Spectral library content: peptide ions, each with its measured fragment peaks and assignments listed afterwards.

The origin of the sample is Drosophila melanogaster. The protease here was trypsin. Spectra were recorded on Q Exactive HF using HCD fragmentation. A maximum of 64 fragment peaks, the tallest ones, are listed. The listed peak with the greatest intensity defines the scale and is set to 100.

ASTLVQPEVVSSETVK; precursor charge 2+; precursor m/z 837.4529
119.392:3
129.102:6 (y1-H2O)
136.076:9
147.112:4 (y1)
185.165:7 (internal LV-CO)
187.144:3 (internal TL-CO)
197.128:3 (internal TL-H2O)
213.160:6 (internal LV)
215.138:9 (internal TL)
223.155:20
224.103:16
227.103:3 (internal PE)
228.133:7 (internal VQ)
242.113:39 (b3-H2O)
251.102:3
251.150:21
260.123:9 (b3)
284.159:6
296.196:2
309.192:3
326.170:9 (internal PEV)
327.203:6
345.212:12 (a4)
347.230:3 (y3)
348.166:7
355.198:29 (b4-H2O)
373.208:24 (b4)
389.148:2
409.205:3
416.688:3
425.237:4 (internal PEVV)
427.258:3
436.255:6
437.200:6
444.279:7 (a5)
454.267:8 (b5-H2O)
472.275:8 (b5)
512.272:3 (internal PEVVS)
536.272:7
563.304:8 (y5)
592.813:9 (y11-H2O++)
650.335:20 (y6)
749.404:14 (y7)
771.344:7
776.364:3
806.407:3
811.387:3
829.399:9
848.471:7 (y8)
870.417:7
977.517:2 (y9)
983.493:9
1056.547:3 (y10-H2O)
1074.569:100 (y10)
1139.569:3
1184.610:8 (y11-H2O)
1185.600:31 (y11-NH3)
1196.597:7
1202.630:19 (y11)
1217.567:6
1301.694:17 (y12)
1310.639:12 (b13-NH3)
1425.686:26
1538.743:3
How sure: secure

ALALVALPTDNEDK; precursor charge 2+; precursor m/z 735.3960
110.072:21
120.081:12
129.102:17 (y1-H2O)
133.065:7
136.076:15
143.118:16 (internal VA-CO)
147.113:14 (y1)
157.134:29 (a2)
159.077:5
171.113:18 (internal VA)
175.119:15
185.110:4
185.128:41 (b2)
197.128:6
199.109:5 (internal PT)
209.140:6
211.144:7 (internal LP)
213.160:6 (internal LV)
215.138:5
219.858:6
219.876:34
219.902:37
233.077:5
242.150:31
245.076:13 (internal ED)
256.165:70 (b3)
258.144:7
284.197:21 (internal ALV)
310.213:7
313.187:7
327.200:5
341.254:14 (a4)
355.234:21 (internal ALVA)
369.249:20 (b4)
381.249:8 (internal VALP)
412.293:5
423.296:5
426.271:7
438.237:6
440.284:6
468.318:6 (b5)
494.333:4
505.225:13 (y4)
539.211:4
539.362:10
672.245:7 (internal PTDNED)
682.301:6
771.291:4
797.330:6
799.410:5
800.348:6 (y7-H2O)
801.327:7 (y7-NH3)
818.353:100 (y7)
826.415:5
928.445:5
931.434:25 (y8)
944.396:16
1002.478:48 (y9)
1041.542:5
1045.442:17
1101.541:29 (y10)
1102.521:5
1111.574:5
1158.519:7
How sure: secure

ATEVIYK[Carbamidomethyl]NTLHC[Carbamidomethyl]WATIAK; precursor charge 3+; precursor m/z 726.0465
155.082:49 (b2-H2O)
173.093:32 (b2)
175.119:16
183.113:16
185.165:38
186.124:19
199.181:55
201.124:38 (y2-NH3)
213.160:23
218.150:39 (y2)
218.853:45
218.880:35
227.175:37
229.118:21
231.097:20
283.175:17
284.124:84 (b3-H2O)
302.135:53 (b3)
311.172:19
380.192:10
398.203:27
401.203:29 (b4)
432.283:14 (y4)
479.260:18
493.747:19 (y8++)
497.272:22
503.318:17 (y5)
558.324:16
584.821:16
593.308:21
598.318:20
657.821:16
662.680:17
668.873:30
680.362:15
689.395:18 (y6)
708.399:23
714.348:16
723.359:18
744.424:18
750.394:31 (y12++)
831.926:53 (y13++)
849.434:35 (y7)
854.403:100
860.448:17
888.472:48 (y14++)
918.925:22
938.007:36 (y15++)
938.495:27
961.449:17
968.462:15 (y8-H2O)
975.467:96
986.487:49 (y8)
1003.038:15
1022.512:34
1067.524:16
1070.583:28
1121.575:24
1138.578:16
1200.608:18 (y10)
1238.651:20
1314.653:24 (y11)
1728.014:14
1728.551:21
How sure: probable

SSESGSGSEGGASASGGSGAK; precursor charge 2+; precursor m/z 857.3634
118.291:5
118.299:3
126.287:3
129.065:4 (internal GA)
129.103:4 (y1-H2O)
130.087:5 (y1-NH3)
144.808:3
147.076:3 (a2)
147.114:5 (y1)
150.417:3
157.061:15 (b2-H2O)
162.968:3
175.072:14 (b2)
199.072:20 (internal SE-H2O)
201.954:3
211.948:3
217.082:13 (internal SE)
219.919:3
219.966:41
219.987:6
232.095:4 (internal SGS)
268.092:5
274.269:5
275.172:17 (y3)
286.105:24 (b3-H2O)
304.114:7 (b3)
323.164:4
325.114:6
325.209:3
343.124:4
362.207:4 (y4)
373.136:4 (b4-H2O)
385.144:3
412.147:5
419.227:7 (y5)
430.157:4 (b5-H2O)
469.168:5
476.247:40 (y6)
482.236:5
487.183:5
499.179:13
516.316:67
556.205:5
563.280:50 (y7)
581.209:8
634.317:23 (y8)
643.237:4
660.332:5
710.348:7
721.351:49 (y9)
792.388:20 (y10)
793.282:67
849.408:32 (y11)
906.429:100 (y12)
975.379:4 (b12-H2O)
1017.460:5 (y13-H2O)
1035.467:38 (y13)
1122.511:27 (y14)
1179.529:54 (y15)
1248.551:4 (y16-H2O)
1266.551:21 (y16)
1305.567:5 (y17-H2O)
1323.569:36 (y17)
1410.604:17 (y18)
How sure: secure